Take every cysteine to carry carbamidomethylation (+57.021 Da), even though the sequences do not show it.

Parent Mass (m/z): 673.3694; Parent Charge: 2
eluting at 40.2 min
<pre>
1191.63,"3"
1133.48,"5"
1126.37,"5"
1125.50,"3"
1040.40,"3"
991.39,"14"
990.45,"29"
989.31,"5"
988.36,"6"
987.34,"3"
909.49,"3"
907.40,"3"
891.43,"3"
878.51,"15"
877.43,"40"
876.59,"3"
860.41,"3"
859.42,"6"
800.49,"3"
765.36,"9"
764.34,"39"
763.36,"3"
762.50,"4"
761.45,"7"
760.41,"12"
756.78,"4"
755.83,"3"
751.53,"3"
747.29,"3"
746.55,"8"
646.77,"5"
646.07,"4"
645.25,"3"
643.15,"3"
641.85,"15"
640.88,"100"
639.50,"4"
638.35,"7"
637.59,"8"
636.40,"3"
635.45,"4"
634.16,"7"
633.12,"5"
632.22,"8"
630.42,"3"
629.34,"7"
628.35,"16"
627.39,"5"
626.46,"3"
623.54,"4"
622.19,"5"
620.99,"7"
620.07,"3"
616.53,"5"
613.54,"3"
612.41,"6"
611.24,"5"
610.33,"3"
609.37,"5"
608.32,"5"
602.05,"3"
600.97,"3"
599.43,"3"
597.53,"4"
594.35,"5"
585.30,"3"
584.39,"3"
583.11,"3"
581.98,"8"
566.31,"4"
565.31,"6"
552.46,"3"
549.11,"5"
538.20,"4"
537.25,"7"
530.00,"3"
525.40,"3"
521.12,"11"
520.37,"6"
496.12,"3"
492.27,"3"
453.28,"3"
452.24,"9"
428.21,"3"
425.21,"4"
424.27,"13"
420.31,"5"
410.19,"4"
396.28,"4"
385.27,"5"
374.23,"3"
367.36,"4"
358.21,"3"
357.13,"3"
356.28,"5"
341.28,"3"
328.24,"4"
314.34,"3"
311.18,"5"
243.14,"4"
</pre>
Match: AGNILLNTEGHAK[+8.0142] - 99%
Modified residues: a heavy SILAC label on K13
Theoretical neutral mass: 1344.7241 Da
Mass error: +0.1 ppm
Precursor neutral mass: 1344.724 Da
Residues the ladder does not order: A1-N3, N7-T8, G10-A12
Ion assignments: 243.14 = b3; 328.24 = a4; 356.28 = b4; 420.31 = y4; 452.24 = b5-NH3; 453.28 = b5-NH3 iso1; 549.11 = y5; 565.31 = b6-NH3; 632.22 = y6-H2O; 764.34 = y7; 765.36 = y7 iso1; 859.42 = y8-H2O; 877.43 = y8; 878.51 = y8 iso1; 909.49 = b9-NH3; 990.45 = y9; 991.39 = y9 iso1; 1191.63 = b12

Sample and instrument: This sample is of Homo sapiens origin. Recorded for this sample: strain: RPE-1; material: cell lysate; extract: GFP nanotrap immunoprecipitation; silac channels: GFP (light), GFP-SNX3 (medium), GFP-SNX12 (heavy). Proteolysis was carried out with trypsin. MS2 spectra: CID, acquired on LTQ Orbitrap Velos. MS2 resolution: low (0.5 m/z tolerance).